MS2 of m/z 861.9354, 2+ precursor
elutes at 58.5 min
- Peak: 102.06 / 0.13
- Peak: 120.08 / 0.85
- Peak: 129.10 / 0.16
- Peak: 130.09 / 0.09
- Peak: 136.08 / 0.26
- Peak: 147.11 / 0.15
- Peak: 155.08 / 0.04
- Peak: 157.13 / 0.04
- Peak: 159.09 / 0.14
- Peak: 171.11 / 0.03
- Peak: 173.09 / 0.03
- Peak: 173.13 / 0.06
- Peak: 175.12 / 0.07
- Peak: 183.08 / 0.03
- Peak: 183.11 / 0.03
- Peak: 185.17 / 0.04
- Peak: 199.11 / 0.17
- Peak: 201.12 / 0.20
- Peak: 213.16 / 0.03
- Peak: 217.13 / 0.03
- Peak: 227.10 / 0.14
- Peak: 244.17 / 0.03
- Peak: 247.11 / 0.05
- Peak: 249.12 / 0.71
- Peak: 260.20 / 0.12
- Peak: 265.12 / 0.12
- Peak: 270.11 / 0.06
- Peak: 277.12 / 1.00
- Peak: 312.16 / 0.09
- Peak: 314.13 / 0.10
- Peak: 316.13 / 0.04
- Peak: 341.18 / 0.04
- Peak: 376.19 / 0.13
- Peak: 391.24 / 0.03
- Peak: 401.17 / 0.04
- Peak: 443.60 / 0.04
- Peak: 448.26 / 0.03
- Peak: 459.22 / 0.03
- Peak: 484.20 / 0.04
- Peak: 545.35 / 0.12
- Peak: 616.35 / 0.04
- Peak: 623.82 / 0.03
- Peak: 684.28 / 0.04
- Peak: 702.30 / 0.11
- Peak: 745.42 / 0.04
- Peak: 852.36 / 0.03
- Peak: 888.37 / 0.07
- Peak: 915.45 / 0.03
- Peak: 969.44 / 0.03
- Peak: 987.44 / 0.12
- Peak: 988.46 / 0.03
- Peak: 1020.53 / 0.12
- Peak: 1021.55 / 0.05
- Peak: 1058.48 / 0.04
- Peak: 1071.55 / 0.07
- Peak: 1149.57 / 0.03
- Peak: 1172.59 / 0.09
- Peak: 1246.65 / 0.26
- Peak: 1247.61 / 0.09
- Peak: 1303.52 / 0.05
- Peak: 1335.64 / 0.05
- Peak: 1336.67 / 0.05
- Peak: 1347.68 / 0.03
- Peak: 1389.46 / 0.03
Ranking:
  FEVTPESSTAEWVIK 0.99
PTMs: none
Chemical formula: C79H119N17O26
Intensity explained: 72%
Backbone bonds with an ion: 9 of 14
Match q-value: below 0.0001
Protein match: Polymorphic outer membrane protein (HMPREF9195_02318, A0AA87NPX1)
Neutral mass: 1721.856 Da
Residues the ladder does not order: F1-E2, S7-T9, A10-E11, W12-V13
Fragment assignments: 277.12 = b2; 120.08 = immonium F; 249.12 = a2; 1246.65 = y11; 201.12 = int(VT); 199.11 = int(TP); 129.10 = y1-H2O; 147.11 = y1; 227.10 = int(PE); 159.09 = immonium W; 376.19 = b3; 102.06 = immonium E; 1020.53 = y9; 545.35 = y4; 260.20 = y2; 314.13 = int(PES); 130.09 = y1-NH3; 173.13 = int(VT-CO); 745.42 = y6; 316.13 = int(EW); 155.08 = int(TA-H2O); 185.17 = int(VI-CO); 401.17 = int(PESS); 213.16 = int(VI); 623.82 = y11^2; 173.09 = int(TA); 459.22 = b4-H2O; 171.11 = int(TP-CO); 1347.68 = y12; 183.11 = int(VT-H2O); 1149.57 = y10

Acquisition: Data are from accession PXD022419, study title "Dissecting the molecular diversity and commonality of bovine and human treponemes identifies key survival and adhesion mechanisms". Conditions of this sample: material: cell pellet. The digesting enzyme was trypsin. The mass spectrometer used for acquisition was Q Exactive.